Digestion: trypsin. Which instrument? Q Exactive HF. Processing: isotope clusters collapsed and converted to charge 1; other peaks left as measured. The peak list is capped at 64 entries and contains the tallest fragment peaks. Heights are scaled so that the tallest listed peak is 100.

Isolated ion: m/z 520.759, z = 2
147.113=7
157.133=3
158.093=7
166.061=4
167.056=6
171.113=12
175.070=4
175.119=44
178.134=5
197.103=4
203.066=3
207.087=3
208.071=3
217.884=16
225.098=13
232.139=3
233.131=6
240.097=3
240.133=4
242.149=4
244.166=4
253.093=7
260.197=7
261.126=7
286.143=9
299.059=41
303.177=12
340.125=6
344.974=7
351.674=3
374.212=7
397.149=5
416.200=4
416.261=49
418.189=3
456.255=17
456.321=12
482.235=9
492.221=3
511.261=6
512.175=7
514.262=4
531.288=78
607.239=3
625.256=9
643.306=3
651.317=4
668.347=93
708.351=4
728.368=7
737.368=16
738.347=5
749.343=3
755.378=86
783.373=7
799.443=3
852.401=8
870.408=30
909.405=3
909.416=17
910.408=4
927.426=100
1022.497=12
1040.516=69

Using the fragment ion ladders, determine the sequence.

The precursor ion at m/z 520.759 carries charge 2+, so its neutral mass is 1039.503 Da.

Start at 19.018 (water plus a proton) and follow the y series from the C-terminus:
y1 175.119: +156.101 = R
y2 303.177: +128.058 = Q
y3 416.261: +113.084 = L/I
y4 531.288: +115.027 = D
y5 668.347: +137.059 = H
y6 755.378: +87.031 = S
y7 870.408: +115.030 = D
y8 927.426: +57.018 = G
The last y ion falls 113.08 short of MH+, which corresponds to L/I

b series | from N-terminus | start H+ (1.007):
b2 171.113: +170.106 = possibly A + V, or G + L/I (order not shown)
b? 625.256: +454.143 = a stretch that the mass alone does not identify
b? 738.347: +113.091 = L/I
From the last b ion up to MH+ less water: 284.15 = possibly Q + R (order not shown)

Match: LGDSHDLQR, calculated mass 1039.505 Da. These steps cannot tell L from I.

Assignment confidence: 99%
What each peak is:
158.093  y1-NH3+
171.113  b2+
175.070  internal DS-CO
175.119  y1+
197.103  internal SH-CO
203.066  internal DS
207.087  internal SH-H2O
225.098  internal SH
242.149  internal LQ
253.093  internal HD
303.177  y2+
340.125  internal DSH
397.149  internal GDSH
416.261  y3+
492.221  b5-H2O+
514.262  y4-NH3+
531.288  y4+
625.256  b6+
651.317  y5-NH3+
668.347  y5+
737.368  y6-H2O+
738.347  b7+
755.378  y6+
852.401  y7-H2O+
870.408  y7+
909.416  y8-H2O+
910.408  y8-NH3+
927.426  y8+
1040.516  precursor+